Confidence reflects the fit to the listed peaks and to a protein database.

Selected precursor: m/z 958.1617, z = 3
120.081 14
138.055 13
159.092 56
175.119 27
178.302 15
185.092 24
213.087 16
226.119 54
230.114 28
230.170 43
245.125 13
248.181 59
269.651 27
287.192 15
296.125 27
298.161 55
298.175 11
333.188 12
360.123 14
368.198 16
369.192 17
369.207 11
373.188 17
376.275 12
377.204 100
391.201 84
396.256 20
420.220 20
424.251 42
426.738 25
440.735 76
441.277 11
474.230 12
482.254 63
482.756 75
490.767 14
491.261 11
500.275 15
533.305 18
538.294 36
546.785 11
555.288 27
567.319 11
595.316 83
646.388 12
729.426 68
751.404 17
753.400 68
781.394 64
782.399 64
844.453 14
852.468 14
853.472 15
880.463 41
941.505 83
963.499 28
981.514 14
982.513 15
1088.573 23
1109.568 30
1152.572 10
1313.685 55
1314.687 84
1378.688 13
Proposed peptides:
- (tmt)-GHNGWVTQIATTPQFPDM(ox)ILSASR (confidence 0.99)
Calculated monoisotopic mass: 2871.4541 Da | Error: +3.2 ppm | Bond coverage: 14 of 23 | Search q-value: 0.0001 | Protein: Small ribosomal subunit protein RACK1 (Rack1, P68040) | Neutral mass: 2871.463 Da | Residues the ladder does not order: I9-Q14, F15-M18, A22-S23
Assigned peaks: Imm-F = 120.081, Imm-W = 159.092, y1 = 175.119, PD-CO internal = 185.092, PD internal = 213.087, PQ internal = 226.119, TQ internal = 230.114, cleaved tag = 230.170, y2-NH3 = 245.125, b3 2+ = 269.651, b1 = 287.192, b4 2+ = 298.161, y3 = 333.188, PDM(ox) internal = 360.123, PQF internal = 373.188, b5 2+ = 391.201, a2 = 396.256, y4 = 420.220, b2 = 424.251, b6 2+ = 440.735, b7-H2O 2+ = 482.254, b7-H2O 2+ isotope = 482.756, b7 2+ = 491.261, y5 = 533.305, b3 = 538.294, b8 2+ = 555.288, a4 = 567.319, b4 = 595.316, y6 = 646.388, y7-CH4SO = 729.426, a5 = 753.400, b5 = 781.394, b5 isotope = 782.399, y8-CH4SO = 844.453, a6 = 852.468, a6 isotope = 853.472, b6 = 880.463, y9-CH4SO = 941.505, b7-H2O = 963.499, b7 = 981.514, b7 isotope = 982.513, y10-CH4SO = 1088.573, b8 = 1109.568, y10 = 1152.572, y12-CH4SO = 1313.685, y12-CH4SO isotope = 1314.687

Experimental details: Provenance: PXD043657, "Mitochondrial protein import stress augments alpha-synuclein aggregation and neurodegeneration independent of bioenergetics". The sample under study is from Mus musculus. Conditions of this sample: material: spinal cord, Triton X-100 insoluble fraction; extract: 0.5% Triton X-100 insoluble fraction. Digest: trypsin. Spectrometer: Orbitrap Fusion Lumos.